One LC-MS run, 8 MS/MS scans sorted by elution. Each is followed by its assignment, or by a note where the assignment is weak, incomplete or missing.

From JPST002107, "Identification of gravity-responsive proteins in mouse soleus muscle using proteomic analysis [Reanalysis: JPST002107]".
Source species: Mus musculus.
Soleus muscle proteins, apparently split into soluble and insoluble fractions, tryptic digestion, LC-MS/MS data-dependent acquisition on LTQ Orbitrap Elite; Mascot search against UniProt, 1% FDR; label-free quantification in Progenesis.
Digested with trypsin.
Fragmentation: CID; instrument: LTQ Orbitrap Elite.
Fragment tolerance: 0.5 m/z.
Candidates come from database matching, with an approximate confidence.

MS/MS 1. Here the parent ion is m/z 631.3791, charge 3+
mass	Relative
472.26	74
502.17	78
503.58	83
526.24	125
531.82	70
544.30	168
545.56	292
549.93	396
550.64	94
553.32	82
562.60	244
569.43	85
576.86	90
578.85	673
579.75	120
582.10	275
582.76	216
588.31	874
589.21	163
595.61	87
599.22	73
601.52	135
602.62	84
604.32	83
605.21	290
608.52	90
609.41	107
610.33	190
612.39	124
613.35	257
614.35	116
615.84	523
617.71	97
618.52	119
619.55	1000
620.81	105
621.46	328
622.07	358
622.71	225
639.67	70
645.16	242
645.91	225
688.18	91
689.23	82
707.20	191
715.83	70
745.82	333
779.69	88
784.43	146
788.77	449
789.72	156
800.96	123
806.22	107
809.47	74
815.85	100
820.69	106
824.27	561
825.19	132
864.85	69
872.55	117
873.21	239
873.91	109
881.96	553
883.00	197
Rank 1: KDAPVKKPAGPSISKPAAK picked at isotope +2
Estimated probability: 98%
Lower-ranked matches: none
Calculated mass: 1889.1098 Da; Explained intensity: 27%; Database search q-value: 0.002; Protein's organism: Mus musculus; Measured neutral mass: 1891.115 Da (M+2 peak)
Matched peaks: {"y18³⁺": 588.31, "y17²⁺": 824.27, "y18²⁺": 881.96, "y16²⁺": 788.77, "y17³⁺": 549.93, "b11²⁺": 545.56, "y12²⁺": 562.60, "y6": 601.52, "b18²⁺ or y18-H2O²⁺": 872.55}

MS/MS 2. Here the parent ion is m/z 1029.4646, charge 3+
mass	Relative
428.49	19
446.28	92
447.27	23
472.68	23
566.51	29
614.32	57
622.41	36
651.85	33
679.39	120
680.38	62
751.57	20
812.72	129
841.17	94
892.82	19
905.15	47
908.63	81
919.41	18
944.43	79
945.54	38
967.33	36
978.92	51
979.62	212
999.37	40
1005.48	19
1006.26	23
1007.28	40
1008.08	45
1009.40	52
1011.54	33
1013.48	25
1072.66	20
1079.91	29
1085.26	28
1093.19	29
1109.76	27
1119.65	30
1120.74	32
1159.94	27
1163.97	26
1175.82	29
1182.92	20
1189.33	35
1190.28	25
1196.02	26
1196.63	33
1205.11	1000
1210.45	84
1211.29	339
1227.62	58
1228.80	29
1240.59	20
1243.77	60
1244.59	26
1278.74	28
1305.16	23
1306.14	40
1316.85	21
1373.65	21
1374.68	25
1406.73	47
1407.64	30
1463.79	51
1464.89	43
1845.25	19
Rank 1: GLP(ox)GPP(ox)GAP(ox)GPQGFQGPPGEP(ox)GEP(ox)GGSGP(ox)MGPR
Estimated probability: 15%
Lower-ranked matches: GLP(ox)GP(ox)P(ox)GAPGPQGFQGPP(ox)GEPGEP(ox)GGSGP(ox)MGPR (10%); GLP(ox)GP(ox)P(ox)GAPGPQGFQGPPGEP(ox)GEP(ox)GGSGPM(ox)GPR (5%)
Measured neutral mass: 3085.372 Da
Matched peaks for the leading candidate: {"y17²⁺": 812.72, "b8": 679.39, "y18²⁺": 841.17, "y10": 944.43, "b8 M+1": 680.38, "b16": 1463.79, "b15": 1406.73, "y19²⁺": 905.15, "b16 M+1": 1464.89, "y10 M+1": 945.54, "y13²⁺": 622.41, "b15 M+1": 1407.64, "b14": 1278.74, "b29-H2O²⁺": 1305.16, "y29²⁺": 1373.65}

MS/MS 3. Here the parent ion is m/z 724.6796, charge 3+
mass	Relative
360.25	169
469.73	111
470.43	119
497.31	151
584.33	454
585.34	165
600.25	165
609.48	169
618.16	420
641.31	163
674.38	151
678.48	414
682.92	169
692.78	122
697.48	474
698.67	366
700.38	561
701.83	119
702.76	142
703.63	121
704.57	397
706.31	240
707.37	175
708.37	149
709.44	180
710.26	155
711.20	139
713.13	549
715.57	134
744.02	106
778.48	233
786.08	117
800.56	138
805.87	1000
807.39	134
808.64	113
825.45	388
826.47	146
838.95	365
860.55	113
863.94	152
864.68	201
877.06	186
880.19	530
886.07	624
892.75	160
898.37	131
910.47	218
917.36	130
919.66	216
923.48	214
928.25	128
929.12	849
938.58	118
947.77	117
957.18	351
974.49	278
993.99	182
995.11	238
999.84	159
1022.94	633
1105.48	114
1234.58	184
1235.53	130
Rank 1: (cam)-KMEGDLNEMEIQLSHANR
Estimated probability: 30%
Lower-ranked matches: K(cam)MEGDLNEMEIQLSHANR (25%); KMEGDLNE(cam)MEIQLSHANR (10%); KMEGD(cam)LNEMEIQLSHANR (5%)
Measured neutral mass: 2171.017 Da
Matched peaks for the leading candidate: {"y6": 697.48, "y5": 584.33, "b10²⁺ or b5": 618.16, "y7": 825.45, "b8": 974.49, "b10": 1234.58, "y17²⁺": 993.99, "y3": 360.25, "b5-H2O or y10²⁺": 600.25, "y5 M+1": 585.34, "b17²⁺": 999.84, "y15²⁺": 863.94, "y4": 497.31, "b11²⁺": 674.38, "y7 M+1": 826.47, "b10 M+1": 1235.53, "y8": 938.58, "b13-H2O²⁺": 786.08, "b9": 1105.48}

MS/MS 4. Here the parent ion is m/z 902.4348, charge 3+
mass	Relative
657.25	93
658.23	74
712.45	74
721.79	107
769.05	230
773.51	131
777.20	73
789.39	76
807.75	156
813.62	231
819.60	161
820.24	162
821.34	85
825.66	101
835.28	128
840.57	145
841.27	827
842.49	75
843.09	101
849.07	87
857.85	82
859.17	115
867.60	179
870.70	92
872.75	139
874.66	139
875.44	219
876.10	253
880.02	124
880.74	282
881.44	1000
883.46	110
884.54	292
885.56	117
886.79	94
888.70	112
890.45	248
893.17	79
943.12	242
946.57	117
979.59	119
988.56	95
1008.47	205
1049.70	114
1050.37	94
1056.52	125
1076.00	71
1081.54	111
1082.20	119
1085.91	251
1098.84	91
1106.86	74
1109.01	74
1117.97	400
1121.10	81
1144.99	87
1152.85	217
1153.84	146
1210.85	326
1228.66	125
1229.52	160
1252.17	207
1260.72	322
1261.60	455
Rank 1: AITDAAM(ox)MAEELKKEQDTSAHLER picked at isotope +1
Estimated probability: 85%
Lower-ranked matches: none
Calculated mass: 2703.2844 Da; Explained intensity: 11%; Measured neutral mass: 2704.283 Da (M+1 peak)
Matched peaks: {"y22²⁺": 1260.72, "y7": 813.62, "y20²⁺": 1152.85, "y9": 1056.52, "b17²⁺": 946.57, "y18²⁺": 1081.54, "y6": 712.45, "b20²⁺": 1076.00}

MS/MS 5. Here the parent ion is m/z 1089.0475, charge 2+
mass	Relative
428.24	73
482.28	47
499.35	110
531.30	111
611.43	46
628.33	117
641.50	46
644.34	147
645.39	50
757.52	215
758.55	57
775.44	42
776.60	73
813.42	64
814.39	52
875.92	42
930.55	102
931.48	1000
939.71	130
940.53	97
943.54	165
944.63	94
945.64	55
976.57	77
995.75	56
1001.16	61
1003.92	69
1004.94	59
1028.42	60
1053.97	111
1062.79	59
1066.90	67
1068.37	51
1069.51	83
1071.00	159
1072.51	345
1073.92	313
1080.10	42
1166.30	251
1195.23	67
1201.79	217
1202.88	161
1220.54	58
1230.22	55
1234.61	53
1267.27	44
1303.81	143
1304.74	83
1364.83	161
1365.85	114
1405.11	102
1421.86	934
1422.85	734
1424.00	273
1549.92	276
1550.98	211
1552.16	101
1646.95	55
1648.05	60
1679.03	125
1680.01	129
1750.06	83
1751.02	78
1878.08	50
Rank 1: (cam)-LEQAEKGYEEWLLNEIR
Estimated probability: 85%
Lower-ranked matches: none
Calculated mass: 2176.0800 Da; Explained intensity: 60%; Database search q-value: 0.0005; Measured neutral mass: 2176.080 Da
Matched peaks: {"y11": 1421.86, "y11 M+1": 1422.85, "y8": 1072.51, "y12": 1549.92, "y9": 1201.79, "y6": 757.52, "y12 M+1": 1550.98, "y7": 943.54, "y9 M+1": 1202.88, "y10": 1364.83, "y5": 644.34, "y15²⁺": 939.71, "y13 M+1": 1680.01, "y13": 1679.03, "b5": 628.33, "y10 M+1": 1365.85, "y4": 531.30, "b4": 499.35, "y15-H2O²⁺": 930.55, "y7 M+1": 944.63, "y14": 1750.06, "y14 M+1": 1751.02, "b8": 976.57, "b3": 428.24, "b7": 813.42, "b13 M+1": 1648.05, "y6 M+1": 758.55, "b13": 1646.95, "b10": 1234.61, "y5 M+1": 645.39, "y15": 1878.08, "b4-NH3": 482.28, "b5-NH3": 611.43, "parent-H2O²⁺": 1080.10, "y12²⁺": 775.44}

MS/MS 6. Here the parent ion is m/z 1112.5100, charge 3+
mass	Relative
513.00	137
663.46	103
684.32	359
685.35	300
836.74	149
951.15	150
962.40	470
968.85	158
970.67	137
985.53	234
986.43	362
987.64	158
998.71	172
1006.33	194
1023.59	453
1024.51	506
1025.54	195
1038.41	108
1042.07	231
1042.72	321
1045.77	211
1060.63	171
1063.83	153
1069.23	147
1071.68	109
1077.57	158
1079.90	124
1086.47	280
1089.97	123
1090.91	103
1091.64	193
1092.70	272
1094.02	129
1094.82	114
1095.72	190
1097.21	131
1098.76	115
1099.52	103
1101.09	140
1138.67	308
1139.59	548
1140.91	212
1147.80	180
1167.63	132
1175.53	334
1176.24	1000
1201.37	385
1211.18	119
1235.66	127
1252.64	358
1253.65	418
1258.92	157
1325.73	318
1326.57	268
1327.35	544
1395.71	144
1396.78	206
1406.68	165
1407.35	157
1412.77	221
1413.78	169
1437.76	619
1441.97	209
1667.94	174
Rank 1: ALGALVDNC(cam)APGLC(cam)PDWEAWDPN(deam)QPVQNAR
Estimated probability: 60%
Lower-ranked matches: ALGALVDNC(cam)APGLC(cam)PDWEAWDPNQ(deam)PVQNAR (20%)
Measured neutral mass: 3334.508 Da
Matched peaks for the leading candidate: {"y20²⁺": 1176.24, "y10 or b12": 1139.59, "y9": 1024.51, "y16²⁺": 962.40, "b23-H2O²⁺": 1253.65, "y6": 684.32, "b13": 1252.64, "y17²⁺": 1042.72, "y11": 1325.73, "b10": 985.53, "b14": 1412.77, "y12": 1396.78, "y9 M+1": 1025.54, "b19²⁺": 1006.33, "b14 M+1": 1413.78, "b14-NH3": 1395.71, "y9²⁺": 513.00, "b18²⁺": 970.67, "b13-NH3": 1235.66, "y11²⁺": 663.46}

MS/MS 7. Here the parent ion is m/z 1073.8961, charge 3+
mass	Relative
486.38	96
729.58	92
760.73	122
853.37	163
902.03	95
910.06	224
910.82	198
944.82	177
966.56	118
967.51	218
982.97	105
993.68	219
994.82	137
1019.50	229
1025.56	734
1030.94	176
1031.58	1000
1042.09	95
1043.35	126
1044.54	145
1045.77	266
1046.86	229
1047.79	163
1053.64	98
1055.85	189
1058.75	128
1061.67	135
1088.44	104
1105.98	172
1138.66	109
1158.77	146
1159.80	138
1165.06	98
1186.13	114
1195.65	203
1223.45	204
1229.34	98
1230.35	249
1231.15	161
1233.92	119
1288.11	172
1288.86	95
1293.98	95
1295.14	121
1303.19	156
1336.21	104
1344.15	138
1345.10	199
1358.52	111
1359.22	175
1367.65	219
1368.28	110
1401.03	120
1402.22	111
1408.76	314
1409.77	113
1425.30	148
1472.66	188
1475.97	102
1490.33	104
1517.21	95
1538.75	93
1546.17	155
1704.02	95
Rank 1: none found
Measured neutral mass: 3218.666 Da

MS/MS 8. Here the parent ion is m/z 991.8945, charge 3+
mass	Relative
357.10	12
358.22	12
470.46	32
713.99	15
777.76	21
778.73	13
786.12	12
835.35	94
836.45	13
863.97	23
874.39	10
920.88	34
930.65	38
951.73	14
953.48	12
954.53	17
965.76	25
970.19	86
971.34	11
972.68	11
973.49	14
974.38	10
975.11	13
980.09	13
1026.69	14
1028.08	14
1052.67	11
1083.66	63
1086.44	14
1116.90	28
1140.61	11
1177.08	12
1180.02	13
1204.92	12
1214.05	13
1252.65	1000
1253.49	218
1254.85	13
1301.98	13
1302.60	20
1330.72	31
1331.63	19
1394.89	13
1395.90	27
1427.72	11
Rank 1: IAEGVPQLLIVLTAEPSGDDVRGPSVVLK picked at isotope +1
Estimated probability: 35%
Lower-ranked matches: none
Measured neutral mass: 2972.662 Da (M+1 peak)
Matched peaks: {"y24²⁺": 1252.65, "y24³⁺": 835.35, "y19²⁺": 970.19, "y18²⁺": 920.88, "b5": 470.46, "y17²⁺": 863.97, "y15²⁺": 777.76}